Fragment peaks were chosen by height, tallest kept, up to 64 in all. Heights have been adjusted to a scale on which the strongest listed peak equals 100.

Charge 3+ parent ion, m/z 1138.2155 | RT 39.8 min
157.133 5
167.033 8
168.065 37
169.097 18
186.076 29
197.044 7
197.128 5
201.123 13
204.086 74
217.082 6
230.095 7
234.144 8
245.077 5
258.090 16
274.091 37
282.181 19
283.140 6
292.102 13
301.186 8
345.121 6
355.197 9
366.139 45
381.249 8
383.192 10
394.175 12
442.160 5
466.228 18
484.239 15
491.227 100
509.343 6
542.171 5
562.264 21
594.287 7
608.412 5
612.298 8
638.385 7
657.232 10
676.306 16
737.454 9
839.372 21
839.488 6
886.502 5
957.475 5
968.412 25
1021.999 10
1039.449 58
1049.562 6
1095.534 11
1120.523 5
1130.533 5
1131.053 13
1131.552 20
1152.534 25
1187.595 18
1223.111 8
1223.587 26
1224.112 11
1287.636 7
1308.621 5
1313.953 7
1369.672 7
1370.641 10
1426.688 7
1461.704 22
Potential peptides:
1. DLKPAIVKVYDYYETDEFAIAEYNAPC(cam)SK [high]
Modifications: carbamidomethylation on C27 | Formula: C156H230N34O50S | Intensity explained: 55% | Bonds covered: 14 of 28 | Residues whose order the peaks leave open: D1-I6, K8-D16, S28-K29
Fragment ions: y2 234.144, y3 394.175, y4 491.227, y5 562.264, y6 676.306, y7 839.372, y8 968.412, y9 1039.449, y10 1152.534, y12 1370.641, b6 638.385, b7 737.454, b16++ 957.475, b17++ 1021.999, b18++ 1095.534, b19++ 1131.053, b20++ 1187.595, b21++ 1223.111, b22++ 1287.636, b25++ 1461.704, a2 201.123, internal PA 169.097, internal TD 217.082, internal PC(cam)-CO 230.095, internal DE 245.077, internal PC(cam) 258.090, internal PAI 282.181, internal NAP 283.140, internal PC(cam)S 345.121, internal PAIV 381.249, internal YDY 442.160, internal PAIVK 509.343, internal PAIVKV 608.412, b19++ iso1 1131.552

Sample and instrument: Conditions of this sample: material: plasma. enzyme=trypsin. Fragmentation by HCD.